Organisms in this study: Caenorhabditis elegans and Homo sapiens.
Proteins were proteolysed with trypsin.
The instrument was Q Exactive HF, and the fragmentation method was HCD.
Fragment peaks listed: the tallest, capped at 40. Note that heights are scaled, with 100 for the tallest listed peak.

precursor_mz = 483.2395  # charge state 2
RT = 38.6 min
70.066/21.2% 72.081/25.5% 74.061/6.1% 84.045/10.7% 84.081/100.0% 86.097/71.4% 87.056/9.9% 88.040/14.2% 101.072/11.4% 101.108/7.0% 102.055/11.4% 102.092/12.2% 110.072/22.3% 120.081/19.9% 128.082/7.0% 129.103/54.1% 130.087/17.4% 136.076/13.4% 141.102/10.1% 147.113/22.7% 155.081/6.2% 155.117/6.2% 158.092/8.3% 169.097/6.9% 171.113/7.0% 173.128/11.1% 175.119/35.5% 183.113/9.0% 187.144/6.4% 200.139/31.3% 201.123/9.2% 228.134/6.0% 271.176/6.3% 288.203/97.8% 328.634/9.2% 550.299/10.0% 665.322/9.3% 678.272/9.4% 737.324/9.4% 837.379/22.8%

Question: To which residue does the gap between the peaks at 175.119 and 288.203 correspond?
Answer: A residue mass of 113.084, that of leucine or isoleucine (L/I), matches the observed gap of 113.084.

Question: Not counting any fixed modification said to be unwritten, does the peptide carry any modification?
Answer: No reportable modification.

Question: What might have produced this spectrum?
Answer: {"KGDDFDIR": 0.99}

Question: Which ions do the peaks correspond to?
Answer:
y1 175.119
y2 288.203
y4 550.299
y5 665.322
y7 837.379
b6 678.272
y1-17 158.092
y2-17 271.176
b2-17 169.097
a1 101.108
K-17 immonium 84.081
L/I immonium 86.097
D immonium 88.040
F immonium 120.081

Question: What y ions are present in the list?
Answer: y1, y2, y4, y5 and y7.

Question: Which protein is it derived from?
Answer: 32 kDa beta-galactoside-binding lectin lec-3 (lec-3, Q09581, Caenorhabditis elegans), residues 89 to 96.